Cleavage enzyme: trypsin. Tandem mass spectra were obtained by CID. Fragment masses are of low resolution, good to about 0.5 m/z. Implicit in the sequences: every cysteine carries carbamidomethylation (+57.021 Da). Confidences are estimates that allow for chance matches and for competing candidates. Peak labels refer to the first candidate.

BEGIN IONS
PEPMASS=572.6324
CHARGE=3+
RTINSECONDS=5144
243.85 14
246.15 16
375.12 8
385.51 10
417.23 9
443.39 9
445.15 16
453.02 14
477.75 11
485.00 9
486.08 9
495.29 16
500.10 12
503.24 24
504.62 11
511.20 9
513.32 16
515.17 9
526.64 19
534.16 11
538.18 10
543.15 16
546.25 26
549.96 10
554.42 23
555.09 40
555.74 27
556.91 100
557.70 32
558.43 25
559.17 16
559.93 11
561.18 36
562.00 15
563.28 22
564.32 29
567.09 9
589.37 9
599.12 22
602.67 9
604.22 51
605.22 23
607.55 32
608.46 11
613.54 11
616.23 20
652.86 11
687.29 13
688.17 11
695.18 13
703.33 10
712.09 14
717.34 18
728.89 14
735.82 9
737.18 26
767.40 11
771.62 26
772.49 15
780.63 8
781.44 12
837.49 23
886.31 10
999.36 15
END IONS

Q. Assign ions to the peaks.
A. [(246.15, "y(2)"), (375.12, "y(3)"), (503.24, "y(4)"), (604.22, "y(5)"), (717.34, "y(6)"), (687.29, "y(12)++"), (737.18, "y(13)++"), (559.17, "b(5)"), (886.31, "b(8)"), (556.91, "b(10)++"), (607.55, "b(11)++"), (735.82, "b(13)++"), (771.62, "b(14)++"), (605.22, "y(5) isotope")]

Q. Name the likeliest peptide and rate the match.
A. DQVESVIDLITQEAR, firm, 99%

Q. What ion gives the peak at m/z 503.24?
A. Identity of m/z 503.24: y(4) - the last 4 residues (QEAR), charge 1+.

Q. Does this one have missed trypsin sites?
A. Count: 0.

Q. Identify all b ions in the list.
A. b5, b8, b10, b11, b13 and b14.

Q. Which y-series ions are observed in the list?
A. y2, y3, y4, y5, y6, y12 and y13.